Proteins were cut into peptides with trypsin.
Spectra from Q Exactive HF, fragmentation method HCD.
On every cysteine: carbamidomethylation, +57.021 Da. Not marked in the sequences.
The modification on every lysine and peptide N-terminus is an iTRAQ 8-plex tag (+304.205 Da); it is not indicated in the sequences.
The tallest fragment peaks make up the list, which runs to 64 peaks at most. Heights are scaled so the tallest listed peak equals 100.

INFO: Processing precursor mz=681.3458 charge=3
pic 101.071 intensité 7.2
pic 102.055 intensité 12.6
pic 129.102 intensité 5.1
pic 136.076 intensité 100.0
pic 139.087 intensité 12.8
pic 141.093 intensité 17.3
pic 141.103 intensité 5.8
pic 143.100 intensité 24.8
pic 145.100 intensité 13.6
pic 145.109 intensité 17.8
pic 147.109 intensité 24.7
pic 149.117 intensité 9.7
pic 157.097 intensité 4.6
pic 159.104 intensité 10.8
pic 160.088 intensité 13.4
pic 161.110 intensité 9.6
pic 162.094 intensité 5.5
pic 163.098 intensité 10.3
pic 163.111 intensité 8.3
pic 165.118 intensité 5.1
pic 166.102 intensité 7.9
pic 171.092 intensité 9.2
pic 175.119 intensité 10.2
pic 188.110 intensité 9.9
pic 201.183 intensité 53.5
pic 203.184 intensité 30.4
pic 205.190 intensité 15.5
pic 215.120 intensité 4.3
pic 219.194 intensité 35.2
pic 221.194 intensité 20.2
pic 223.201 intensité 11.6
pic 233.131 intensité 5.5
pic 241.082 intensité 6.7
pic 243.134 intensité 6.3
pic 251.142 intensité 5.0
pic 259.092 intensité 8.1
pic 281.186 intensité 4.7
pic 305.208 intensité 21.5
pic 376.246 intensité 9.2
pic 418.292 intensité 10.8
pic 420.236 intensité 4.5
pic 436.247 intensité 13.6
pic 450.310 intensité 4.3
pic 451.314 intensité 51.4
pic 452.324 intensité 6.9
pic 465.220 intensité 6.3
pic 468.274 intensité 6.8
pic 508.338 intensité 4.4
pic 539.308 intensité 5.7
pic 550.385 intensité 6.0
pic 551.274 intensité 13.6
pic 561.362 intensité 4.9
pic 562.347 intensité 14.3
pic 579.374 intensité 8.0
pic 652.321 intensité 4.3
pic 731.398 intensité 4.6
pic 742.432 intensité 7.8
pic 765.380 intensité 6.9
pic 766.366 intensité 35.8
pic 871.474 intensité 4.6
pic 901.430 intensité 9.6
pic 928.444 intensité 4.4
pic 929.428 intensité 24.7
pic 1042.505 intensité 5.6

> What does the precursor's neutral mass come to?
2041.016 Da, obtained as 3 × (m/z − 1.00728).

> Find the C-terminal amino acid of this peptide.
Lysine, written K.

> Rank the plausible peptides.
- MN[Deamidated]TNYLEEYQK, 0.99

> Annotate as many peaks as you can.
101.071 is Q immonium, 102.055 is E immonium, 136.076 is Y immonium, 305.208 is cleaved tag, 436.247 is b1, 451.314 is y1, 551.274 is b2, 561.362 is y2-H2O, 562.347 is y2-NH3, 579.374 is y2, 652.321 is b3, 742.432 is y3, 766.366 is b4, 871.474 is y4, 901.430 is a5, 929.428 is b5, 1042.505 is b6

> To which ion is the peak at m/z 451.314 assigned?
m/z 451.314 = y1; the last residue (K), charge 1+.

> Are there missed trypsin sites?
It has none.